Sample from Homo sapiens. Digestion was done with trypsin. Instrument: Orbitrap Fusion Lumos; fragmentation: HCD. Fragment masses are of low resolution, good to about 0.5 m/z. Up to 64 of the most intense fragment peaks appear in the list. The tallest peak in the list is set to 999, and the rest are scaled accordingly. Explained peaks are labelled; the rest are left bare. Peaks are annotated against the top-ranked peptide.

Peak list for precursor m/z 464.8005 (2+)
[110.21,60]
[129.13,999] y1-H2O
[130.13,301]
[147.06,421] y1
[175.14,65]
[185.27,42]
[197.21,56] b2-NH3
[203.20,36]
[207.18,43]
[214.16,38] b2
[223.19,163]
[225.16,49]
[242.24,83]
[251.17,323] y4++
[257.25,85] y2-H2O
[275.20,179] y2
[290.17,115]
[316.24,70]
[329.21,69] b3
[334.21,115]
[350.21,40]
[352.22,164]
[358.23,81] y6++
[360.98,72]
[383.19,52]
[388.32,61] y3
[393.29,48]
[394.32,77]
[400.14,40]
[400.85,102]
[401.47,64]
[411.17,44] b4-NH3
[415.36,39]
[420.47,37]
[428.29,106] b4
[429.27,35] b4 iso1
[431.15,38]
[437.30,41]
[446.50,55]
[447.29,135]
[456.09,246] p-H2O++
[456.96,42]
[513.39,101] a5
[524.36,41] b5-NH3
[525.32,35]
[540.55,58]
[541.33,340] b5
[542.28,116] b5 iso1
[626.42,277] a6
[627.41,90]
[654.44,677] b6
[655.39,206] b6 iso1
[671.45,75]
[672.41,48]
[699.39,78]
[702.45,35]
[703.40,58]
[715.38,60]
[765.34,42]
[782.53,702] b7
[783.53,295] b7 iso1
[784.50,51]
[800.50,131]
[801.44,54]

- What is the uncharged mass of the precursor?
  From (m/z − 1.00728) × 2 we get 927.586 Da.

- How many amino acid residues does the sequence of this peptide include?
  The peptide is 8 residues long.

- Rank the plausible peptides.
  GRDVILKK, probability 99%

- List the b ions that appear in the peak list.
  b2, b3, b4, b5, b6 and b7.

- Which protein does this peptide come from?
  Neural cell adhesion molecule 1 (NCAM1, P13591), residues 155 to 162.